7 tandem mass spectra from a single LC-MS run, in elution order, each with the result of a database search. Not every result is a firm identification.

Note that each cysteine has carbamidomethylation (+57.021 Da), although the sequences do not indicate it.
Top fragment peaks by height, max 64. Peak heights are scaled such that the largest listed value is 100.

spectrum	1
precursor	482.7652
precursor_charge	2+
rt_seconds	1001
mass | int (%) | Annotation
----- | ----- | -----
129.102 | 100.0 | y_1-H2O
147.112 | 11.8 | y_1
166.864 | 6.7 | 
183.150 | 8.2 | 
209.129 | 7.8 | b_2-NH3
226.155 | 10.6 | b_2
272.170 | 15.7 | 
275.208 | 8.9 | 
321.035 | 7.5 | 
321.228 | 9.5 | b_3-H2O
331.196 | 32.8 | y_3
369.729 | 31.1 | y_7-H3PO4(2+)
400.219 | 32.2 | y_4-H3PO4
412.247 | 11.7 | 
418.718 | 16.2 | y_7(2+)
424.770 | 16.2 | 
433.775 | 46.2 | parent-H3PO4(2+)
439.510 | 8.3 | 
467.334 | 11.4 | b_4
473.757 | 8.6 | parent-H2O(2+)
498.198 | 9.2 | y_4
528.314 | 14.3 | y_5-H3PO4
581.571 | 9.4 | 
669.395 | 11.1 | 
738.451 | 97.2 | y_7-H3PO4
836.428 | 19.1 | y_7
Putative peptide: KPIKS(+79.97)PSK
Estimated confidence: highly likely, 95%
PTMs: phosphorylation on S5
Monoisotopic mass: 963.5154 Da
Taxon: Homo sapiens
Residues the ladder does not order: I3-K4, P6-S7

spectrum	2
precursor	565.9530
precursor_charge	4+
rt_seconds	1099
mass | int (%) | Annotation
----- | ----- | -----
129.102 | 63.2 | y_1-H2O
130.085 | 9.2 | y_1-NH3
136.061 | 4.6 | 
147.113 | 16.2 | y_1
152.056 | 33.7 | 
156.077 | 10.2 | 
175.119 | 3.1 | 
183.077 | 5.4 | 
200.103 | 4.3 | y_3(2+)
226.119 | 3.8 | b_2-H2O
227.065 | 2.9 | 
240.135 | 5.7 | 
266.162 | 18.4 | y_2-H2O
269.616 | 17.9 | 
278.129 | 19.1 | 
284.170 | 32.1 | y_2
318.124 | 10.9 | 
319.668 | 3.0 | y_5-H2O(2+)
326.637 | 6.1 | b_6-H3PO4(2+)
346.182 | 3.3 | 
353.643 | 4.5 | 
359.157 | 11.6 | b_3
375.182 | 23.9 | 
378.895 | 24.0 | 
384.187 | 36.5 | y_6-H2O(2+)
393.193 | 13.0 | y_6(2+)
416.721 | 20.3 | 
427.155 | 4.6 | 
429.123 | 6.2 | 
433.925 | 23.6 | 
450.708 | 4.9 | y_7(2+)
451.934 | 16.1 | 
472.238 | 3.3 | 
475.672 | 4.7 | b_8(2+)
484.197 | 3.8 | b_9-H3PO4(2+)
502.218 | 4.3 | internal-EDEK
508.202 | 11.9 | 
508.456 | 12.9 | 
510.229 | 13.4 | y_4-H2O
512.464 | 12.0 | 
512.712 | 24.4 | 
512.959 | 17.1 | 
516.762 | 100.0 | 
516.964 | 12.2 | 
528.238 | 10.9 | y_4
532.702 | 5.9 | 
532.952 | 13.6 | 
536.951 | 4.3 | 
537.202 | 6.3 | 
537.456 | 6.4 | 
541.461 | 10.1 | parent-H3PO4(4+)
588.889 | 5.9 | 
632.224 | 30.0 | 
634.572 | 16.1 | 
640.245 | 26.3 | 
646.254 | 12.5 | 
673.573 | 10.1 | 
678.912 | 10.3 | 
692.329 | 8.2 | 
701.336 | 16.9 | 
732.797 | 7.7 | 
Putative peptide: KDDSHS(+79.97)AEDS(+79.97)EDEKEDHK
Estimated confidence: about even, 50%
Close rivals: KDDS(+79.97)HSAEDS(+79.97)EDEKEDHK, about even, 45%
Too few site-determining ions to place the modification firmly.
Taxon: Homo sapiens

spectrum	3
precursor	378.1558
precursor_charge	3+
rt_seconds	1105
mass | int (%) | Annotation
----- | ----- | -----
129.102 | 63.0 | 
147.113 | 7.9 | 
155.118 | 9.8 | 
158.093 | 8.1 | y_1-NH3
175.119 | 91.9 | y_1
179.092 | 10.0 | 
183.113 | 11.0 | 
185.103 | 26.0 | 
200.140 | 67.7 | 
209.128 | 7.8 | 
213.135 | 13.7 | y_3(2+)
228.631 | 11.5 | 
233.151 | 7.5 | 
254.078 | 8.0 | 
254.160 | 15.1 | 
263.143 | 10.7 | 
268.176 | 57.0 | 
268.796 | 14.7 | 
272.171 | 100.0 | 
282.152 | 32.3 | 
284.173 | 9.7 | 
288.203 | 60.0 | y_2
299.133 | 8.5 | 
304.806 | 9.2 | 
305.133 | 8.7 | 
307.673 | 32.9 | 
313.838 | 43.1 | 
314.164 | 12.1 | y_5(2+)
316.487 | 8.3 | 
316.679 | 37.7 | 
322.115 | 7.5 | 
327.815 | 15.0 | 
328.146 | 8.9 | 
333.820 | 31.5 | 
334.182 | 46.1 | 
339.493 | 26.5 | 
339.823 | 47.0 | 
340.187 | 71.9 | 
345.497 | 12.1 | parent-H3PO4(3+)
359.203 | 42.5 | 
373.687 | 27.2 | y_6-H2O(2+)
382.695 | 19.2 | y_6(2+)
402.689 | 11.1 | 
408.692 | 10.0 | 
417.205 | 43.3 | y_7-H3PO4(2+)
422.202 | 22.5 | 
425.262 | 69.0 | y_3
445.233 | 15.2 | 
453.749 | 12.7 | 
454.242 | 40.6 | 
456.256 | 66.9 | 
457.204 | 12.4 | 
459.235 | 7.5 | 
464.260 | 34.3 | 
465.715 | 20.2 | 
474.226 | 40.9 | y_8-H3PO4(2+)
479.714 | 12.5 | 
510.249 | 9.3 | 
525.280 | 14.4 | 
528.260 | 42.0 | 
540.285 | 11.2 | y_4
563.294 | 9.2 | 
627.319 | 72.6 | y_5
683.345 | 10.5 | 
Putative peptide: SNS(+79.97)HSDHIR
Estimated confidence: almost certain, 98%
PTMs: phosphorylation on S3
Monoisotopic mass: 1131.4459 Da
Taxon: Homo sapiens
Residues the ladder does not order: S1-S3

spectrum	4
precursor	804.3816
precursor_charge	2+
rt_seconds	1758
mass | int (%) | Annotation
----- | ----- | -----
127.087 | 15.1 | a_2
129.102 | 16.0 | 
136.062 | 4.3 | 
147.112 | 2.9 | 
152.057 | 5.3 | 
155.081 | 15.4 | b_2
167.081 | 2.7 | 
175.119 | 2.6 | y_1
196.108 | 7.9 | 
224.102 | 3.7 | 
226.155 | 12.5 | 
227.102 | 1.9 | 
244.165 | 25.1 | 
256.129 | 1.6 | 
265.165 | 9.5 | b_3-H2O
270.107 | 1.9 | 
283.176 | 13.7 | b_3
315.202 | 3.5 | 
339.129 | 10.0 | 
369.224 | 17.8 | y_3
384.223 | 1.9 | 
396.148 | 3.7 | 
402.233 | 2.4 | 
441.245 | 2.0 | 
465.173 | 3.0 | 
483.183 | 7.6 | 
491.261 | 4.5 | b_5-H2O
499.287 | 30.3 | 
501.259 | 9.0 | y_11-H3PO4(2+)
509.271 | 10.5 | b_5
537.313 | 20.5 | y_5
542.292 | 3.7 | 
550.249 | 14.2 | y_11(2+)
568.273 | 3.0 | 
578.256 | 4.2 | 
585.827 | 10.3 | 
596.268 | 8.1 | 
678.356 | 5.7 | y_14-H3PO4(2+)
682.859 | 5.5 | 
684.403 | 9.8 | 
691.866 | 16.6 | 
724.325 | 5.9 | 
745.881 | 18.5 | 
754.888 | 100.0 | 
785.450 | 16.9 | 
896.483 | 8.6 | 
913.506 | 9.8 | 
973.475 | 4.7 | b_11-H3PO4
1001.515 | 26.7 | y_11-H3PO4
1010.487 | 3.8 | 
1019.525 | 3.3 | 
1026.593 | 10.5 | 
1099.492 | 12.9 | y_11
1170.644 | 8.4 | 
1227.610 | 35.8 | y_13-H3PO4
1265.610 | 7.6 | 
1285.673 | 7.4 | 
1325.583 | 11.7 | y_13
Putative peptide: GPKPEPPGSGS(+79.97)PAPPR
Estimated confidence: more likely than not, 75%
Close rivals: GPKPEPPGS(+79.97)GSPAPPR, less likely, 10%
Too few site-determining ions to place the modification firmly.
Taxon: Homo sapiens

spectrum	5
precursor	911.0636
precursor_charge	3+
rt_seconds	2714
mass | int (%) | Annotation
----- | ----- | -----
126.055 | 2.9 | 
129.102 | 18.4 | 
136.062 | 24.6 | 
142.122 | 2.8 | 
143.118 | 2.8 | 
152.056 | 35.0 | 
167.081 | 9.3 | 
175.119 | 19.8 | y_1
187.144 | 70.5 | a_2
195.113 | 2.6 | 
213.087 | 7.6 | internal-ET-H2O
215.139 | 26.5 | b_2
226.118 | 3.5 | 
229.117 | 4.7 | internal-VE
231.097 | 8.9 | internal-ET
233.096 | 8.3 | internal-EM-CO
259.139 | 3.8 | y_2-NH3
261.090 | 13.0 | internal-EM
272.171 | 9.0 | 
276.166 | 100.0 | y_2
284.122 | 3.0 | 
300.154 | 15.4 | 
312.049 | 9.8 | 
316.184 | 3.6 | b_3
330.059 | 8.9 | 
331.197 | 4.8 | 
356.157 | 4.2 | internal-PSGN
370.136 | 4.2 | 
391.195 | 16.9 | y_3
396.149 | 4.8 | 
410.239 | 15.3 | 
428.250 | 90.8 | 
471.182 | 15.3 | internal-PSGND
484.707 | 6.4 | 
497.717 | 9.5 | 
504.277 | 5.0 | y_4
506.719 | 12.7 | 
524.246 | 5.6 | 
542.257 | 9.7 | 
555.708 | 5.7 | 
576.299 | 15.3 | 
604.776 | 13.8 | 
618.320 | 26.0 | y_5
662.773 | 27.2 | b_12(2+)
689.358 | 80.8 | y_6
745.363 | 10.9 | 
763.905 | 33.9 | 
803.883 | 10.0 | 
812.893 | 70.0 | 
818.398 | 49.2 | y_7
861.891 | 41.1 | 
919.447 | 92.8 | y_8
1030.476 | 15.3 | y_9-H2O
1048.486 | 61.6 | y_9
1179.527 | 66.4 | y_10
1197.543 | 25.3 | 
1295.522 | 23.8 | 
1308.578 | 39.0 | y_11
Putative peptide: TITS(+79.97)QDKPSGNDVEMETEANLDTR
Estimated confidence: more likely than not, 65%
Close rivals: TITSQDKPS(+79.97)GNDVEMETEANLDTR, less likely, 20%; TIT(+79.97)SQDKPSGNDVEMETEANLDTR, less likely, 10%
Too few site-determining ions to place the modification firmly.
Taxon: Homo sapiens

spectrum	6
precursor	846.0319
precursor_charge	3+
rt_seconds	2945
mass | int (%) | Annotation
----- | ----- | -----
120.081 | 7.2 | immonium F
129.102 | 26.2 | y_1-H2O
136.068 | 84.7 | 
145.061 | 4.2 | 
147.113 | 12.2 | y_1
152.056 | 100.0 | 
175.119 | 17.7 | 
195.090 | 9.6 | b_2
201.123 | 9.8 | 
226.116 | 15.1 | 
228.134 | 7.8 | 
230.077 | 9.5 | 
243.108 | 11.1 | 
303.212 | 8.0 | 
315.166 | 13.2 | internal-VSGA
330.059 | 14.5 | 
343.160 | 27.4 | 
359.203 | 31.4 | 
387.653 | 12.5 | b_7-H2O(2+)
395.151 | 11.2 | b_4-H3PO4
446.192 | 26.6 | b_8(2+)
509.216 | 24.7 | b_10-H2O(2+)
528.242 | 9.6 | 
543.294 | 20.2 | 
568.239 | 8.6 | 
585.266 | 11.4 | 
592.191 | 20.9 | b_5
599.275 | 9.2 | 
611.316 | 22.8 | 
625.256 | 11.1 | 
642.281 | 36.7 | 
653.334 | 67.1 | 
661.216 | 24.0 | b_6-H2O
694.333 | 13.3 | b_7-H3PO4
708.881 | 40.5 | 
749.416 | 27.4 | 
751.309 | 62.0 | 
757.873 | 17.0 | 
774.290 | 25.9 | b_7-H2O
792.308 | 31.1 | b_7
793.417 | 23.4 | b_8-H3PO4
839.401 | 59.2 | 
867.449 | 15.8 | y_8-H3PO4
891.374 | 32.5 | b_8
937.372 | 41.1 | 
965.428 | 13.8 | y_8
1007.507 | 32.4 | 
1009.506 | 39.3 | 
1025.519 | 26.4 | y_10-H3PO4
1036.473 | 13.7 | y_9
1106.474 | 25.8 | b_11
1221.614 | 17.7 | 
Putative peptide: HGS(+79.97)MVSLVSGASGYSATSTSS(+79.97)FKK
Estimated confidence: less likely, 30%
Close rivals: HGS(+79.97)MVSLVSGASGYSATSTS(+79.97)SFKK, less likely, 25%; HGS(+79.97)MVSLVSGASGYSATS(+79.97)TSSFKK, less likely, 15%; HGS(+79.97)MVSLVSGASGYSATST(+79.97)SSFKK, less likely, 15%
Too few site-determining ions to place the modification firmly.
Taxon: Homo sapiens

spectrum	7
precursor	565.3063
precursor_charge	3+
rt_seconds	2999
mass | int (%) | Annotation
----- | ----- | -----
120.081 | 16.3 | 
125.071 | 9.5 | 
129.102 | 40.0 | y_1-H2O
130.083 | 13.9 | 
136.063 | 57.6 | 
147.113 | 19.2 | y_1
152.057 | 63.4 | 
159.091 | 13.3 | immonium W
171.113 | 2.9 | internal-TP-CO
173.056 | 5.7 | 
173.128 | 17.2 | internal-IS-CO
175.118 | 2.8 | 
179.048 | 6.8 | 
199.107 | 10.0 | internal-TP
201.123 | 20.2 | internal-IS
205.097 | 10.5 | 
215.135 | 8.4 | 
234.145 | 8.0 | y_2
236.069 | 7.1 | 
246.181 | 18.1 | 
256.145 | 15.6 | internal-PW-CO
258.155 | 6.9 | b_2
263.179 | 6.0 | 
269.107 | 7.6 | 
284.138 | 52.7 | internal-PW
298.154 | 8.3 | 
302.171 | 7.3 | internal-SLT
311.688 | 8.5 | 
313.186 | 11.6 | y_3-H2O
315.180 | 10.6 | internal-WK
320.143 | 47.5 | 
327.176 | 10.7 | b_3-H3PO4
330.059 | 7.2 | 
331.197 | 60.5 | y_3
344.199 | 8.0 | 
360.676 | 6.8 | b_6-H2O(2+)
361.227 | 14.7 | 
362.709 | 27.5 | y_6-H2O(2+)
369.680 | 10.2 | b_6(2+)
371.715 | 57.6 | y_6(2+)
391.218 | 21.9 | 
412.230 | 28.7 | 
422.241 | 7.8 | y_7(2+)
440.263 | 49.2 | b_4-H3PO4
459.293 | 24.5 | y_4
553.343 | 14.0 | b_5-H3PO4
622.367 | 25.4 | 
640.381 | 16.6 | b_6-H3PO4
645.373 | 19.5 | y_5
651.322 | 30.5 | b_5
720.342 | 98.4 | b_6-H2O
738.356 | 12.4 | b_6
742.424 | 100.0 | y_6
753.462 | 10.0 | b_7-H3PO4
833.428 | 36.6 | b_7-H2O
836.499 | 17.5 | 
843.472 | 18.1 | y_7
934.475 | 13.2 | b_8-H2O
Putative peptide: RTS(+79.97)IISLTPWKPSK
Estimated confidence: highly likely, 90%
Close rivals: RT(+79.97)SIISLTPWKPSK, less likely, 5%
Too few site-determining ions to place the modification firmly.
PTMs: phosphorylation on S3
Monoisotopic mass: 1692.8964 Da
Taxon: Homo sapiens
Residues the ladder does not order: R1-T2, S3-I5

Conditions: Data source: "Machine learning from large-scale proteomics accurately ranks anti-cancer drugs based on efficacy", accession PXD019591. Organism(s): Homo sapiens. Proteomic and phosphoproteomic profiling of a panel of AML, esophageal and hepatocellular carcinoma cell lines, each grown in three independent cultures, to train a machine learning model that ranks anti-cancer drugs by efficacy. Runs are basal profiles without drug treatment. Experimental condition: material: cancer cell line. The proteins underwent trypsin digestion. Acquisition instrument: Q Exactive Plus.